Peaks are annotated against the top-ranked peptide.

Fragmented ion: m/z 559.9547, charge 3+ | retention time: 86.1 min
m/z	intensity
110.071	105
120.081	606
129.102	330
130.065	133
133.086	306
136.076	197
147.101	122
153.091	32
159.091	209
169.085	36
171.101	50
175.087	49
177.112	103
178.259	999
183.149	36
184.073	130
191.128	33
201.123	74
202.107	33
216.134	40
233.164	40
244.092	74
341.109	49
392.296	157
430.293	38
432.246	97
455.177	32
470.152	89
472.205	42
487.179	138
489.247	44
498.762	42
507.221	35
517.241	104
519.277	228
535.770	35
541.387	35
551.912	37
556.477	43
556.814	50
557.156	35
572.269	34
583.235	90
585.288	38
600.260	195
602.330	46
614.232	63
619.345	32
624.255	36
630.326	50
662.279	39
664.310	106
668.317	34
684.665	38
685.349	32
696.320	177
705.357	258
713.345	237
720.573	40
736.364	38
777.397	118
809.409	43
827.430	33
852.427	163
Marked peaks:
120.081: immonium F
159.091: immonium W
244.092: b2
341.109: b3-NH3
432.246: y4
470.152: b4-NH3
472.205: internal-DNEI
487.179: b4
517.241: internal-WSKD
519.277: y5
572.269: a5
583.235: b5-NH3
600.260: b5
685.349: a6
696.320: b6-NH3
705.357: y6
713.345: b6
736.364: b12-H2O++
809.409: b7-NH3
852.427: y7
Best candidate: QDNEILIFWSKDIG [99%]
Elemental formula: C77H116N18O24
Calculated monoisotopic mass: 1676.8410 Da
Error: +0.8 ppm
Explained intensity: 41%
Backbone bonds with an ion: 8 of 13
From protein: C-reactive protein (CRP, P02741)
Location: 77-90

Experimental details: The sample originates from Homo sapiens. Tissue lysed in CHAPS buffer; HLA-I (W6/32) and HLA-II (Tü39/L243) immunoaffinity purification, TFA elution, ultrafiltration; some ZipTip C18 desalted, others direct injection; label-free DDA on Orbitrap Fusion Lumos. The sample: material: brain tumor tissue; clinical group: medulloblastoma; extract: HLA class II immunoprecipitation (Tü39 and L243). Protease: none. Measured on Orbitrap Fusion Lumos (HCD).